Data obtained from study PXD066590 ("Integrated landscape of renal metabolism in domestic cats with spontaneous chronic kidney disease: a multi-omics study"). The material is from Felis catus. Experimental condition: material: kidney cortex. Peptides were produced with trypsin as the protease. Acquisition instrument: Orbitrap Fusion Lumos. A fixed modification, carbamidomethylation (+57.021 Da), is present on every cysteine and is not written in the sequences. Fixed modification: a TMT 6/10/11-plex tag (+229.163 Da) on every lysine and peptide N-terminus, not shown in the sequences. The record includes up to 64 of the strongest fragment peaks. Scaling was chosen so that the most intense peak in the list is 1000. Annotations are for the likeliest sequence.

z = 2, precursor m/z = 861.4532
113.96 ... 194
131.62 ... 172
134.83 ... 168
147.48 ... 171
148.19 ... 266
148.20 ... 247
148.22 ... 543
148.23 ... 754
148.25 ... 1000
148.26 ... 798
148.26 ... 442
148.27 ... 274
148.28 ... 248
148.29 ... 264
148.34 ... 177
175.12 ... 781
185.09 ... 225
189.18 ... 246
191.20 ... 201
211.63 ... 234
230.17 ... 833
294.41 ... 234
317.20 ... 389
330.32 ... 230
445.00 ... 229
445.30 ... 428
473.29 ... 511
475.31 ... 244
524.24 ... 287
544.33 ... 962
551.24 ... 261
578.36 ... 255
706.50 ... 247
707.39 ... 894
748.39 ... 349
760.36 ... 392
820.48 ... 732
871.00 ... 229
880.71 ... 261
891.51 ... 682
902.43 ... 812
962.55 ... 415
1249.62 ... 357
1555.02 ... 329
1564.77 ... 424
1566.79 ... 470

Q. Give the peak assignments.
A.
175.12 y1 +R
760.36 y8
902.43 y10 +AA
1249.62 y13 +AYI
317.20 b1 +S
473.29 b3 +GV
544.33 b4 +A
707.39 b5 +Y
820.48 b6 +I
891.51 b7 +A
962.55 b8 +A
445.30 a3
230.17 whole tag

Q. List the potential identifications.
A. SGVAYIAAPSGSAADR
Probability: 99%

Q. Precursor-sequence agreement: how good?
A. With a calculated m/z of 861.4546, the error comes to -1.7 ppm.

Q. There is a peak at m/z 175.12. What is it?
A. The identity of the m/z 175.12 peak is y1: the last residue (R), charge 1+.